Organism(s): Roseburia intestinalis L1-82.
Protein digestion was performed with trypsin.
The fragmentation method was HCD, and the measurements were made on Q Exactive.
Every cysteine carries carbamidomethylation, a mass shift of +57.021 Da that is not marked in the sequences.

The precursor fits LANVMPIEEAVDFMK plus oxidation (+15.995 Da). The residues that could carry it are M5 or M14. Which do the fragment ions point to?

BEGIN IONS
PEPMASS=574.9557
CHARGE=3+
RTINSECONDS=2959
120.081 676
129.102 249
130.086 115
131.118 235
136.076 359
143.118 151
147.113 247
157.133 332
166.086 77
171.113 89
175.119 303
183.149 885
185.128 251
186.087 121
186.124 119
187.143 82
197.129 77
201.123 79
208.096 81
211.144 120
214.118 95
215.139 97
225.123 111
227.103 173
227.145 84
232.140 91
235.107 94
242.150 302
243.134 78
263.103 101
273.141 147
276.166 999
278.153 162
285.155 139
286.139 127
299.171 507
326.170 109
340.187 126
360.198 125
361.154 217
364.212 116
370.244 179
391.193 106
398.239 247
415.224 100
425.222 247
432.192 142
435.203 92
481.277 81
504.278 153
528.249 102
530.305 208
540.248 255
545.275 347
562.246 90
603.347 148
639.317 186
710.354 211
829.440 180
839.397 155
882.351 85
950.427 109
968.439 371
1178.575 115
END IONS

The ion evidence from y3 at 425.222, b5 at 545.275 and y8 at 968.439 matches a modified M5 and not a modification on M14. LANVM[Oxidation]PIEEAVDFMK, modified at M5.

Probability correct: 99%
Fragment assignments: y1 at 147.113, y2 at 278.153, y3 at 425.222, y4 at 540.248, y5 at 639.317, y6 at 710.354, y7 at 839.397, y8 at 968.439, y10 at 1178.575, b2 at 185.128, b3 at 299.171, b4 at 398.239, b5 at 545.275, y1-H2O at 129.102, y1-NH3 at 130.086, y8-H2O at 950.427, b5-CH4SO at 481.277, b5-NH3 at 528.249, a2 at 157.133, a4 at 370.244, int ANV at 285.155, int AVD at 286.139, int PIE at 340.187, int NVM[Oxidation] at 361.154, int ANVM[Oxidation] at 432.192, imm(F) at 120.081